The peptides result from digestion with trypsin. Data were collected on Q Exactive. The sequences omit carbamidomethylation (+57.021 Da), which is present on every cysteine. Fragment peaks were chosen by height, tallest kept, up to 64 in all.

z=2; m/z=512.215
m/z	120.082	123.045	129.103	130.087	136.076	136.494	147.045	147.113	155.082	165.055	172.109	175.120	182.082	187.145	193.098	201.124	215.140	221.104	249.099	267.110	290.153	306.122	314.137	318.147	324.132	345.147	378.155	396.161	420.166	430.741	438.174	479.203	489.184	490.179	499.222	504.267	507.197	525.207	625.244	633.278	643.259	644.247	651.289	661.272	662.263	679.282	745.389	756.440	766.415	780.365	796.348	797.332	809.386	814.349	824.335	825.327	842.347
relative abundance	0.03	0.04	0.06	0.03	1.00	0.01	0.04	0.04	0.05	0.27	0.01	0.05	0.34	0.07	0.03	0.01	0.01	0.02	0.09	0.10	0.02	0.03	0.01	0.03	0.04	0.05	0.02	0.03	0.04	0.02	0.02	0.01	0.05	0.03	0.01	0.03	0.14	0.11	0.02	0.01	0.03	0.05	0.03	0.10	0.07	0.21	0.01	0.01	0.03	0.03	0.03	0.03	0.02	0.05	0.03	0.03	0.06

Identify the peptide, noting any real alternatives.
EHGNSPGYY 99%

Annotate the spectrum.
136.076 = imm. Y; 182.082 = y1; 679.282 = b7; 507.197 = b5-H2O; 525.207 = b5; 267.110 = b2; 661.272 = b7-H2O; 249.099 = b2-H2O; 842.347 = b8; 155.082 = internal PG; 345.147 = y2; 814.349 = a8; 420.166 = b4-H2O; 324.132 = b3; 825.327 = b8-NH3; 306.122 = b3-H2O; 651.289 = a7; 824.335 = b8-H2O; 318.147 = internal PGY; 438.174 = b4; 499.222 = y4